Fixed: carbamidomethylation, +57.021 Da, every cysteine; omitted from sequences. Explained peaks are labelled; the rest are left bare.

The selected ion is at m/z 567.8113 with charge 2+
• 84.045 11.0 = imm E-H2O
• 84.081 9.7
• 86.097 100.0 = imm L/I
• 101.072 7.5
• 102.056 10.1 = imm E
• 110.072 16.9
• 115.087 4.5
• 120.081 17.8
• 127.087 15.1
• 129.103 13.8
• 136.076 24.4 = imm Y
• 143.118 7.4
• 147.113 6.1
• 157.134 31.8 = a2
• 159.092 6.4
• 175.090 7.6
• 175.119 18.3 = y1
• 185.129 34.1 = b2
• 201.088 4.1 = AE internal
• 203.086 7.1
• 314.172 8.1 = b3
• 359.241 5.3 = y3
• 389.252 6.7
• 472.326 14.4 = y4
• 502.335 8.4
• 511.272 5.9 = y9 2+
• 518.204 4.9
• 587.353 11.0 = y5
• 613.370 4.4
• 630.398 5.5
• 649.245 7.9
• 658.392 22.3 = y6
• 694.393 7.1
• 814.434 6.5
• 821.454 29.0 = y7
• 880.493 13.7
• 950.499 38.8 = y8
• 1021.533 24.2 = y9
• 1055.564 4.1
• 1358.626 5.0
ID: IAEYADLAIR
Confidence: secure, 99%
Monoisotopic mass: 1133.6081 Da
Precursor error: -0.0 ppm
Matched intensity: 67%
Backbone bonds with an ion: 8 of 9
Protein match: Glycerol-3-phosphate dehydrogenase (glpA, A0A7H8UEX6)
Protein positions: 216-225
Organism: Enterobacter cloacae

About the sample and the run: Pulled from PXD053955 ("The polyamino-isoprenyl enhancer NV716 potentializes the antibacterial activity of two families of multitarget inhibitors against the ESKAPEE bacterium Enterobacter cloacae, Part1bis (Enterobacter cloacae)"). The sample was sourced from Enterobacter cloacae. Recorded for this sample: strain: ATCC 23355; material: cell lysate; extract: streptavidin enrichment of click-labelled proteins. Protein digestion was performed with trypsin. Instrument = Q Exactive Plus. Peaks come from MaxQuant's processed lists, in which most multiply charged fragments are given as 1+.